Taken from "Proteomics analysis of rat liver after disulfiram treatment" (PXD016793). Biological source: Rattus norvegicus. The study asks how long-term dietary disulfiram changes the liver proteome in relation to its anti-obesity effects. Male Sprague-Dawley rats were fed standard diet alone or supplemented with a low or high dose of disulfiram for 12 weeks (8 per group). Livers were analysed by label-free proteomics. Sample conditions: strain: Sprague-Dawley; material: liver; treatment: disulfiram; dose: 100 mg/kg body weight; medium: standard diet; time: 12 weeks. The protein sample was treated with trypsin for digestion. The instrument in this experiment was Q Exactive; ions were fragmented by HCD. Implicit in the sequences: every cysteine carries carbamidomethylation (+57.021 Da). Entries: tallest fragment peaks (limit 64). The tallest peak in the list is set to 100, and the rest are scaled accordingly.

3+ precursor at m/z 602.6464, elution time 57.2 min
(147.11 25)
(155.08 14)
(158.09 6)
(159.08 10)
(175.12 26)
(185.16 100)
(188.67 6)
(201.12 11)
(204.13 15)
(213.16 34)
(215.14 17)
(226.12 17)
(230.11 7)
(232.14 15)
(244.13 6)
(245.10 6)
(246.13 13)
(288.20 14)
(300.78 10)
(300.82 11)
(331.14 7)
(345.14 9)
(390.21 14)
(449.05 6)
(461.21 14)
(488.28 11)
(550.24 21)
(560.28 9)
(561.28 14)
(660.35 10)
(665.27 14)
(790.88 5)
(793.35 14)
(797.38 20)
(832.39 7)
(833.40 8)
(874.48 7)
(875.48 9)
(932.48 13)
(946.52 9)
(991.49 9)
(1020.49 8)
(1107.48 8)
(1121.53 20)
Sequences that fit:
* VLSAADKTNIKN(+0.98)CWGK [almost certain]
Chemical formula: C78H128N22O25S; Bonds covered: 8 of 15; Stretches of unproven order: V1-L2, S3-K7, N9-K11
Interpreted peaks: y1 (147.11); int. SA (159.08); a2 (185.16); int. LS (201.12); y2 (204.13); b2 (213.16); int. SAA (230.11); int. DK (244.13); int. SAAD (345.14); y3 (390.21); y4 (550.24); y9++ (561.28); y5 (665.27); y14++ (797.38); y8 (1020.49)